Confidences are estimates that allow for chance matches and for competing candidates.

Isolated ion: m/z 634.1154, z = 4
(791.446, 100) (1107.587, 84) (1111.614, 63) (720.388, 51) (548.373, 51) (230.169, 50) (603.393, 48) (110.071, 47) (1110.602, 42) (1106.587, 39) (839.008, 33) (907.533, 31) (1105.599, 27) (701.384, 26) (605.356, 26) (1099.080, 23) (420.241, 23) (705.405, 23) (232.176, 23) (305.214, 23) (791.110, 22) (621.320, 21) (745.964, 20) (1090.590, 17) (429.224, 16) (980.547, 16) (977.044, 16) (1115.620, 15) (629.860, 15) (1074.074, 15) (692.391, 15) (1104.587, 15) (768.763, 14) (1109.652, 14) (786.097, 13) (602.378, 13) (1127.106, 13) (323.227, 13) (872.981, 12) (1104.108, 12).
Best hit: [TMTpro]-DNSVHWERPQK[TMTpro]PK[TMTpro] (99%)
Mods: a TMTpro tag on the N-terminus, a TMTpro tag on K11 and a TMTpro tag on K13
Chemical formula: C95[13C]21H184N26[15N]6O30
Monoisotopic mass: 2532.4383 Da
Error: -2.3 ppm
Share of listed intensity explained: 39%
Protein match: Alpha-2-macroglobulin (A2M, P01023)
Residues: 1178-1190
Identified fragments:
110.071 → Imm-H
305.214 → intact tag
420.241 → b1
429.224 → b5++
548.373 → y2
603.393 → y5++
605.356 → y9+++
621.320 → b3
629.860 → prec-NH3++++
692.391 → a4
705.405 → y12+++
720.388 → b4
745.964 → y7++
839.008 → y8++
907.533 → y9++

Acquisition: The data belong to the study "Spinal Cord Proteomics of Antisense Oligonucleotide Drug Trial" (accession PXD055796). Taxon: Homo sapiens. Sample conditions: run type: fraction series; material: spinal cord tissue; extract: high-pH reversed-phase peptide fraction; fraction: 06. The digesting enzyme was trypsin. Spectra were acquired by HCD fragmentation; the instrument was Orbitrap Astral.